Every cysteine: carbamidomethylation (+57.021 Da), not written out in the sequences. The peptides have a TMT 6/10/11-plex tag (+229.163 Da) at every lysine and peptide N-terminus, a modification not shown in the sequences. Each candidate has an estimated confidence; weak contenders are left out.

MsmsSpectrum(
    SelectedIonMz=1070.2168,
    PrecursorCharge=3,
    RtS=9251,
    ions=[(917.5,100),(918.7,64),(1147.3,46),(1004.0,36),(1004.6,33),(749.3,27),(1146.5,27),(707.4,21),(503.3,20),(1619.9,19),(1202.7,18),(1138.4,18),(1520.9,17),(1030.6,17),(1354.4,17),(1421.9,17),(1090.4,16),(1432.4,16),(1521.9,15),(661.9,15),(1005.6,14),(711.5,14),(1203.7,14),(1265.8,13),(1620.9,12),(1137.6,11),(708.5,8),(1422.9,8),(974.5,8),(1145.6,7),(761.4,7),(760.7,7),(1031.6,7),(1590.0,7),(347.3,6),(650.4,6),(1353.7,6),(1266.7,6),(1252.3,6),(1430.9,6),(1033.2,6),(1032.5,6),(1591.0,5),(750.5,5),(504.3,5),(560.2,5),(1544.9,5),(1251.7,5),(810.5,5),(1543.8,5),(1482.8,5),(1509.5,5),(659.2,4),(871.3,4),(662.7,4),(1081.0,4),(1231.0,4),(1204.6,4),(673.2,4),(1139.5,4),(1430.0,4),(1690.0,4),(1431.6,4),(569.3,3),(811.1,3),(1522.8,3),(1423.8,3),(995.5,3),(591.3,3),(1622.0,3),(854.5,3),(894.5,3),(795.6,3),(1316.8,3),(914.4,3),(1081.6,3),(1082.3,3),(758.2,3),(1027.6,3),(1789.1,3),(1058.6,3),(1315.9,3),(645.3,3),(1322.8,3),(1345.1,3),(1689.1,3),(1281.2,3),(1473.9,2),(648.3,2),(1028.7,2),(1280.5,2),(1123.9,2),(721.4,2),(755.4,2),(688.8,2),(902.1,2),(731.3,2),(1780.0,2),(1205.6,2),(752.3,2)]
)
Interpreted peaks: {"y(3)+": 347.3, "y(5)+": 503.3, "y(5)+ 13C": 504.3, "b(3)+": 591.3, "b(4)+": 648.3, "y(6)+": 650.4, "b(10)++": 661.9, "y(7)+": 707.4, "y(7)+ 13C": 708.5, "b(11)++": 711.5, "b(5)+": 749.3, "b(5)+ 13C": 750.5, "y(15)++": 795.6, "y(17)++": 894.5, "y(9)+": 917.5, "b(7)+": 974.5, "b(16)++": 1004.0, "y(10)+": 1030.6, "y(10)+ 13C": 1031.6, "b(18)++": 1090.4, "b(8)+": 1137.6, "y(11)+": 1145.6, "b(19)++": 1146.5, "y(12)+": 1202.7, "y(12)+ 13C": 1203.7, "b(21)++": 1251.7, "b(9)+": 1265.8, "b(9)+ 13C": 1266.7, "y(24)++": 1281.2, "y(13)+": 1315.9, "b(10)+": 1322.8, "b(23)++": 1353.7, "b(11)+": 1421.9, "b(11)+ 13C": 1422.9, "y(14)+": 1430.0, "b(12)+": 1520.9, "b(12)+ 13C": 1521.9, "y(15)+": 1590.0, "y(15)+ 13C": 1591.0, "b(13)+": 1619.9, "b(13)+ 13C": 1620.9, "y(16)+": 1689.1, "b(14)+": 1780.0}
Best candidate: MTEGTPQYQGVVVCNLGDLPLGFGVTAR
Assignment confidence: 99%
Chemical formula: C138[13C]4H227N36[15N]O43S2
Explained intensity: 58%
Bond coverage: 20 of 27
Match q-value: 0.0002
Protein's organism: Paratrimastix pyriformis
Observed mass: 3207.629 Da
Order taken from the database: M1-E3, P6-Q7, P20-L21, G24-V25, T26-R28

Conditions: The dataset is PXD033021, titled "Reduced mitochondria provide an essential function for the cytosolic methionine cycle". Sampled organism(s): Paratrimastix pyriformis. Protease used: trypsin. The mass spectrometer used was Orbitrap Fusion, with CID as the fragmentation method. Fragment tolerance: 0.5 m/z.